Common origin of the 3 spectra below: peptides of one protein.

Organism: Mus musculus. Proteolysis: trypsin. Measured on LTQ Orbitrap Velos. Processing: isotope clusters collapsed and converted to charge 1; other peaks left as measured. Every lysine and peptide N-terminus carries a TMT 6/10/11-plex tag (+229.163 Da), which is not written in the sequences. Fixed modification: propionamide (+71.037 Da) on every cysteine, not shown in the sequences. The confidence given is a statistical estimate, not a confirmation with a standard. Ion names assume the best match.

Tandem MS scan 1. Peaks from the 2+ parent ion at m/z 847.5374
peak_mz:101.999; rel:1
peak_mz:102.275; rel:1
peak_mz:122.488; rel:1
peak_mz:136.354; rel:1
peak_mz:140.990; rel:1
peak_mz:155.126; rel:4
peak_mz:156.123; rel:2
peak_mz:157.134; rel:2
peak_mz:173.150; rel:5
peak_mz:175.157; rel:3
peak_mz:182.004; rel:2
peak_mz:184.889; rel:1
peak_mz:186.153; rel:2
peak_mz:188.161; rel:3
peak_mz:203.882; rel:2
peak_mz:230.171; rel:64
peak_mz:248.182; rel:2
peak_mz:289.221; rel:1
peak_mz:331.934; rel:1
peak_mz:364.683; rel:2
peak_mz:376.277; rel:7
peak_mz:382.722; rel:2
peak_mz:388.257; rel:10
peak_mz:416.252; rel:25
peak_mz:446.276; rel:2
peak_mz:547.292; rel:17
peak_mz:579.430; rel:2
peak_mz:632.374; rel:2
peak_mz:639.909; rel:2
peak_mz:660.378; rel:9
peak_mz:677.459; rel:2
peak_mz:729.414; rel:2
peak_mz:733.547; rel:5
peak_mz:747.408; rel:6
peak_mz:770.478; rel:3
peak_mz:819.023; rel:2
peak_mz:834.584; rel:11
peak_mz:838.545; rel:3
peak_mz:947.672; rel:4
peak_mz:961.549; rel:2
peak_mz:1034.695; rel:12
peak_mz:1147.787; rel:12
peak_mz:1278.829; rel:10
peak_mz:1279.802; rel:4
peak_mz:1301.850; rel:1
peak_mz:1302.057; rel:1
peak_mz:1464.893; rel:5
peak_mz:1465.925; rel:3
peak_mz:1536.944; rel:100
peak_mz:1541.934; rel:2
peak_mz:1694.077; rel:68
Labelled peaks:
mz,ion
376.277,y1 +K
733.547,y2 +K
834.584,y3 +T
947.672,y4 +L
1034.695,y5 +S
1147.787,y6 +L
1278.829,y7 +M
416.252,b1 +W
547.292,b2 +M
660.378,b3 +L
747.408,b4 +S
961.549,b6 +LT
388.257,a1
632.374,a3
838.545,prec-H2O 2+
1694.077,prec
230.171,cleaved tag
Best hit: WMLSLTKK
ID confidence: firm

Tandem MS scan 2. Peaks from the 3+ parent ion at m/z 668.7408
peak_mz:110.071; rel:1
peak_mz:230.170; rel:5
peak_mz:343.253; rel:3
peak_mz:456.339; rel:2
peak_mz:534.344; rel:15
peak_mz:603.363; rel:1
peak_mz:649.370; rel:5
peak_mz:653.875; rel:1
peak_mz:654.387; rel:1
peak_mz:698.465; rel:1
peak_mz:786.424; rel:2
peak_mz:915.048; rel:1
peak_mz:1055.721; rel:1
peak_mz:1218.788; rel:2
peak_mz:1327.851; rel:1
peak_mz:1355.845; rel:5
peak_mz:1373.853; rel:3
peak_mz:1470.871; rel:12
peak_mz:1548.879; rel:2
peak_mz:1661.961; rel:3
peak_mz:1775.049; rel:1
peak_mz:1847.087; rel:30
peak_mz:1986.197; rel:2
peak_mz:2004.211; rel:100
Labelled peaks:
mz,ion
534.344,y3 +GTK
649.370,y4 +D
786.424,y5 +H
653.875,y7 2+ +KY
1548.879,y9 +LE
1661.961,y10 +I
343.253,b1 +L
456.339,b2 +I
698.465,b4 +LE
1055.721,b5 +K
1218.788,b6 +Y
1355.845,b7 +H
1470.871,b8 +D
1327.851,a7
2004.211,prec
110.071,imm. H
230.170,cleaved tag
Best hit: LILEKYHDGTK
ID confidence: firm

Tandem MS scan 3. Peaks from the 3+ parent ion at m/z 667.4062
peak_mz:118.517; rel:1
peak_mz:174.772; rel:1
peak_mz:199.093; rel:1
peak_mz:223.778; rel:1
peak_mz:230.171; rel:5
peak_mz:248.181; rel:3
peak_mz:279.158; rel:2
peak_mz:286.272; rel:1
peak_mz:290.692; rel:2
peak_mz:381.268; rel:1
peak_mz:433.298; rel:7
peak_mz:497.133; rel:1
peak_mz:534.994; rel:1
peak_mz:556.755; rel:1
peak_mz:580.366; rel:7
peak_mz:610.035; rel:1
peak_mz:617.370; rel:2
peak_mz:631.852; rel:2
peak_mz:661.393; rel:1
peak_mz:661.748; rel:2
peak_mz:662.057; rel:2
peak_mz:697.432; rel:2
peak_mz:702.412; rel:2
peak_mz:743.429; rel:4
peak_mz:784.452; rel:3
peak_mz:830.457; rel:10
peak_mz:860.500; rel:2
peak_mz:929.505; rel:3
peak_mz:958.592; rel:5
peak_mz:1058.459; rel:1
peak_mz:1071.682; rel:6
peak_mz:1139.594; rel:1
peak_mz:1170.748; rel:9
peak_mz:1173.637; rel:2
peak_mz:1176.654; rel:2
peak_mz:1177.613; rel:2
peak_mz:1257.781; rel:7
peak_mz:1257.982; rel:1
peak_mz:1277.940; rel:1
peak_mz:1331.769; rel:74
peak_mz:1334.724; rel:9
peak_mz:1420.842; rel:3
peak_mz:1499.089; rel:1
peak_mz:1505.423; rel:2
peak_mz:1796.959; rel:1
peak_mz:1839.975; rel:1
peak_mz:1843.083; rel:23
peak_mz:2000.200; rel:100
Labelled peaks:
mz,ion
433.298,y2 +GK
580.366,y3 +F
743.429,y4 +Y
830.457,y5 +S
958.592,b4
1071.682,b5 +L
1170.748,b6 +V
1257.781,b7 +S
1420.842,b8 +Y
784.452,b9 2+ +F
702.412,b8-NH3 2+
2000.200,prec
230.171,cleaved tag
Best hit: EKLELVSYFGK
ID confidence: firm

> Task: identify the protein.
2',3'-cyclic-nucleotide 3'-phosphodiesterase (Cnp, P16330).

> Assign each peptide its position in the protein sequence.
LILEKYHDGTK (69-79), EKLELVSYFGK (233-243), WMLSLTKK (379-386).

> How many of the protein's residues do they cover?
Covered residues: 30/420 (7%).